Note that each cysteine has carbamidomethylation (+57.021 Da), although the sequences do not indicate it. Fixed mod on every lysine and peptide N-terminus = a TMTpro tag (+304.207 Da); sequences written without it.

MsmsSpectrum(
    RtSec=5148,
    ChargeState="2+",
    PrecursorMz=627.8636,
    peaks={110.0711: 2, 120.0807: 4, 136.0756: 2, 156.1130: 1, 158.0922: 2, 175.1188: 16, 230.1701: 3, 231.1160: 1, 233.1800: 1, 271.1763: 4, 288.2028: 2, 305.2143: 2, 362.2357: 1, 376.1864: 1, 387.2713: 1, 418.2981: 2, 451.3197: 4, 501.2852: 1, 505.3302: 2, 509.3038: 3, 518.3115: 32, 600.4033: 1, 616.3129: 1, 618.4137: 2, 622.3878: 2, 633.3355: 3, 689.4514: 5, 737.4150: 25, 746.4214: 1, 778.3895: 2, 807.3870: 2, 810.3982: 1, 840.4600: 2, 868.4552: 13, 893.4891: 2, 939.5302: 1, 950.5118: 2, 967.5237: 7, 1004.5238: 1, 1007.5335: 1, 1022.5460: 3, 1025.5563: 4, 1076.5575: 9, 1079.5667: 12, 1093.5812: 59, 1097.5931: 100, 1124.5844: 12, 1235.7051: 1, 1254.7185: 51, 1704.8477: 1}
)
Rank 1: GFLDMVIR
Confidence in the match: 0.99
Molecular formula: C51[13C]7H96N12[15N]2O14S | Mass error: -0.0 ppm | Matched intensity: 43% | Protein's organism: Rattus norvegicus | Measured neutral mass: 1253.713 Da
Ion assignments: 1254.7185 -> p | 518.3115 -> y4 | 737.4150 -> b4 | 175.1188 -> y1 | 868.4552 -> b5 | 967.5237 -> b6 | 271.1763 -> y2-NH3 | 120.0807 -> imm F | 509.3038 -> b2 | 633.3355 -> y5 | 305.2143 -> intact tag | 622.3878 -> b3 | 288.2028 -> y2 | 158.0922 -> y1-NH3 | 840.4600 -> a5 | 893.4891 -> y7 | 939.5302 -> a6 | 387.2713 -> y3 | 616.3129 -> y5-NH3 | 362.2357 -> b1 | 376.1864 -> int. FLD | 746.4214 -> y6 | 501.2852 -> y4-NH3

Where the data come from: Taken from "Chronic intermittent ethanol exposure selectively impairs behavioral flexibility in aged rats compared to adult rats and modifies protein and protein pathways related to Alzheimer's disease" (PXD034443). Species: Rattus norvegicus. The sample: material: hippocampus; time: aged (70 weeks old at start); tmt mix: ethanol gavage and water gavage rats; fraction: 16. Digested with trypsin. The instrument used was Q Exactive HF.